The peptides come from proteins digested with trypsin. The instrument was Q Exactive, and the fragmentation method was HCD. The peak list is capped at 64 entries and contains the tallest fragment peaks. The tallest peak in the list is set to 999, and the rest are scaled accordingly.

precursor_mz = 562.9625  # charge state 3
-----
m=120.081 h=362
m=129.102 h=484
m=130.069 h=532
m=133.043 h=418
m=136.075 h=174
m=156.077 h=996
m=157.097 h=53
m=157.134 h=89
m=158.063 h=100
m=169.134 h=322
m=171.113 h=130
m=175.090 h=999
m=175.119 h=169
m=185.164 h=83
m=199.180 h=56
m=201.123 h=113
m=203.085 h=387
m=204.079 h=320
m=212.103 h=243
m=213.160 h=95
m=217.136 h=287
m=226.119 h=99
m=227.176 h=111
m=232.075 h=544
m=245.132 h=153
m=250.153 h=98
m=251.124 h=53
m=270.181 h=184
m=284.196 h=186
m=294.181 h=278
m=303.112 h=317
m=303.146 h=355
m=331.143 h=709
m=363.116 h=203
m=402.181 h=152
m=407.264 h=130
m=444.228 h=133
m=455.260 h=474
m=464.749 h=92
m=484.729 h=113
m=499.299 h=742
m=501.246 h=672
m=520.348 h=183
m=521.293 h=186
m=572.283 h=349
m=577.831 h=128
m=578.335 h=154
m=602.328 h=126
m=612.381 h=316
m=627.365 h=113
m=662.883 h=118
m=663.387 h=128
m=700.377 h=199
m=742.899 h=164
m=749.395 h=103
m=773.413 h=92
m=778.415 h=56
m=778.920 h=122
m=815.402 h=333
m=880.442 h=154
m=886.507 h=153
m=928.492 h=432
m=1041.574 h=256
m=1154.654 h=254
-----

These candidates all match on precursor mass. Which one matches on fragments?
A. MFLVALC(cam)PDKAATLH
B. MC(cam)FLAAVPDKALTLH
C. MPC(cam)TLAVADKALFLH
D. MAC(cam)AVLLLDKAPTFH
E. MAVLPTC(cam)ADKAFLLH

MAC(cam)AVLLLDKAPTFH, choice D. Tally of matched b and y ions: 2 for A, 2 for B, 2 for C, 19 for D and 4 for E.

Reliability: high
Matched peaks:
156.077 y1 +H
303.146 y2 +F
501.246 y4 +PT
251.124 y4++
572.283 y5 +A
700.377 y6 +K
815.402 y7 +D
928.492 y8 +L
464.749 y8++
1041.574 y9 +L
521.293 y9++
1154.654 y10 +L
577.831 y10++
627.365 y11++ +V
662.883 y12++ +A
742.899 y13++ +C(cam)
778.415 y14++ +A
203.085 b2 +MA
363.116 b3 +C(cam)
175.090 a2
171.113 internal-AV
185.164 internal-VL-CO
199.180 internal-LL-CO
204.079 internal-AC(cam)-CO
213.160 internal-VL
227.176 internal-LL
232.075 internal-AC(cam)
284.196 internal-AVL
303.112 internal-AC(cam)A
331.143 internal-C(cam)AV
402.181 internal-AC(cam)AV
444.228 internal-C(cam)AVL
120.081 Imm-F
133.043 Imm-C(cam)
578.335 y10++ isotope
663.387 y12++ isotope